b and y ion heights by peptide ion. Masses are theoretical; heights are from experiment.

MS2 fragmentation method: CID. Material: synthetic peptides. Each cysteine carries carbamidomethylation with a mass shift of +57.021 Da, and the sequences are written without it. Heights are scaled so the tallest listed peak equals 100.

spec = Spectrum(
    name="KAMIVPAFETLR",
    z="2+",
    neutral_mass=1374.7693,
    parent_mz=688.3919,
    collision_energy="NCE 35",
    ms2=[(200.139, 0.4, "b2"), (288.203, 0.9, "y2"), (320.696, 0.4, "b6^2"), (331.180, 3.2, "b3"), (356.215, 0.1, "b7^2"), (389.251, 2.1, "y3"), (417.229, 2.2, "y7^2"), (444.264, 9.5, "b4"), (466.764, 0.9, "y8^2"), (494.270, 1.2, "b9^2"), (518.293, 2.6, "y4"), (523.306, 1.6, "y9^2"), (543.332, 36.6, "b5"), (601.336, 3.0, "b11^2"), (624.344, 6.2, "y11^2"), (640.385, 3.3, "b6"), (665.362, 4.3, "y5"), (711.422, 1.1, "b7"), (736.399, 3.1, "y6"), (833.452, 100.0, "y7"), (858.491, 1.4, "b8"), (932.520, 32.4, "y8"), (987.533, 2.5, "b9"), (1045.604, 11.4, "y9"), (1088.581, 0.7, "b10"), (1176.645, 12.5, "y10"), (1201.665, 1.8, "b11"), (1247.682, 16.8, "y11")]
)

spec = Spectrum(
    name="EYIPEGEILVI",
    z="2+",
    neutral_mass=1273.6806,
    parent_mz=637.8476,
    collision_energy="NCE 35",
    ms2=[(231.170, 7.9, "y2"), (293.113, 17.6, "b2"), (344.254, 6.2, "y3"), (406.197, 26.3, "b3"), (457.338, 10.6, "y4"), (503.250, 6.8, "b4"), (586.381, 5.6, "y5"), (643.403, 1.7, "y6"), (689.314, 0.7, "b6"), (772.445, 3.1, "y7"), (818.357, 14.0, "b7"), (869.498, 100.0, "y8"), (931.441, 12.5, "b8"), (982.582, 1.1, "y9"), (1044.525, 39.3, "b9"), (1143.593, 20.7, "b10"), (1145.645, 1.2, "y10")]
)

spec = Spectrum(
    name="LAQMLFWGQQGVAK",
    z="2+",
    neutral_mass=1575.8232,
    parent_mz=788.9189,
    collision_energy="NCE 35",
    ms2=[(313.187, 6.2, "b3"), (317.218, 4.7, "y3"), (344.193, 1.7, "y7^2"), (374.240, 16.6, "y4"), (437.233, 3.4, "y8^2"), (444.228, 8.0, "b4"), (502.298, 14.4, "y5"), (510.767, 3.4, "y9^2"), (557.312, 25.0, "b5"), (567.309, 3.1, "y10^2"), (630.357, 20.0, "y6"), (687.378, 100.0, "y7"), (696.858, 17.4, "y12^2"), (704.380, 39.8, "b6"), (732.377, 22.5, "y13^2"), (873.458, 86.3, "y8"), (890.459, 47.1, "b7"), (947.481, 13.1, "b8"), (1020.526, 71.6, "y9"), (1075.539, 10.7, "b9"), (1133.610, 22.0, "y10"), (1203.598, 18.3, "b10"), (1260.619, 7.7, "b11"), (1264.651, 8.6, "y11"), (1359.688, 33.5, "b12"), (1392.709, 0.7, "y12"), (1430.725, 19.4, "b13"), (1463.746, 0.3, "y13")]
)

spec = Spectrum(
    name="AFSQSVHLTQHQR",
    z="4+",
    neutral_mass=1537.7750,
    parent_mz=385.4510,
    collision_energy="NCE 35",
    ms2=[(147.417, 0.1, "y3^3"), (152.092, 0.1, "y2^2"), (175.119, 0.8, "y1"), (219.113, 7.7, "b2"), (261.480, 0.1, "y6^3"), (284.651, 0.1, "y4^2"), (303.178, 0.6, "y2"), (306.145, 0.8, "b3"), (307.167, 1.6, "y7^3"), (335.175, 0.4, "y5^2"), (340.190, 0.4, "y8^3"), (369.200, 1.3, "y9^3"), (379.185, 0.3, "b7^2"), (391.717, 1.0, "y6^2"), (411.886, 1.5, "y10^3"), (440.897, 100.0, "y11^3"), (455.562, 0.1, "b12^3"), (460.246, 1.5, "y7^2"), (486.251, 0.4, "b9^2"), (489.920, 10.3, "y12^3"), (509.781, 0.6, "y8^2"), (521.235, 0.1, "b5"), (553.297, 5.8, "y9^2"), (568.295, 0.2, "y4"), (617.326, 0.9, "y10^2"), (620.304, 0.1, "b6"), (660.842, 0.2, "y11^2"), (669.343, 0.2, "y5"), (682.839, 0.1, "b12^2"), (734.376, 0.1, "y12^2"), (757.363, 0.1, "b7"), (782.427, 0.1, "y6"), (870.447, 0.1, "b8")]
)

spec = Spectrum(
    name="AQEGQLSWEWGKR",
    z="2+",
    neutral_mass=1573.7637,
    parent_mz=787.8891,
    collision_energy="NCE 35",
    ms2=[(303.214, 1.9, "y2"), (329.146, 5.1, "b3"), (360.235, 14.1, "y3"), (386.167, 3.0, "b4"), (431.222, 0.3, "y6^2"), (474.738, 0.6, "y7^2"), (514.226, 5.2, "b5"), (531.280, 3.2, "y8^2"), (546.315, 47.8, "y4"), (595.309, 2.6, "y9^2"), (623.820, 43.1, "y10^2"), (627.310, 8.5, "b6"), (675.357, 33.8, "y5"), (688.341, 52.1, "y11^2"), (700.833, 1.0, "b12^2"), (714.342, 7.0, "b7"), (752.371, 8.6, "y12^2"), (861.437, 43.9, "y6"), (900.421, 3.4, "b8"), (948.469, 100.0, "y7"), (1029.464, 7.7, "b9"), (1061.553, 52.7, "y8"), (1189.611, 8.4, "y9"), (1215.543, 4.5, "b10"), (1246.633, 24.2, "y10"), (1272.564, 1.5, "b11"), (1375.675, 22.2, "y11"), (1400.659, 3.8, "b12"), (1503.734, 0.1, "y12")]
)

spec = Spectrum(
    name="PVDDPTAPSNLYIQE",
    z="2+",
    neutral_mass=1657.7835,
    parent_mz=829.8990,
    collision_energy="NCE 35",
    ms2=[(276.119, 3.5, "y2"), (312.155, 0.9, "b3"), (389.203, 2.7, "y3"), (427.182, 4.3, "b4"), (524.235, 0.3, "b5"), (552.266, 6.1, "y4"), (625.283, 5.9, "b6"), (665.350, 2.1, "y5"), (696.320, 100.0, "b7"), (779.393, 1.4, "y6"), (793.373, 2.1, "b8"), (866.425, 0.8, "y7"), (880.405, 0.8, "b9"), (963.478, 99.2, "y8"), (994.448, 2.1, "b10"), (1034.515, 6.2, "y9"), (1107.532, 8.4, "b11"), (1135.563, 0.2, "y10"), (1232.616, 1.7, "y11"), (1270.595, 7.3, "b12"), (1347.643, 0.7, "y12"), (1383.679, 11.5, "b13"), (1462.670, 0.1, "y13"), (1511.738, 0.2, "b14")]
)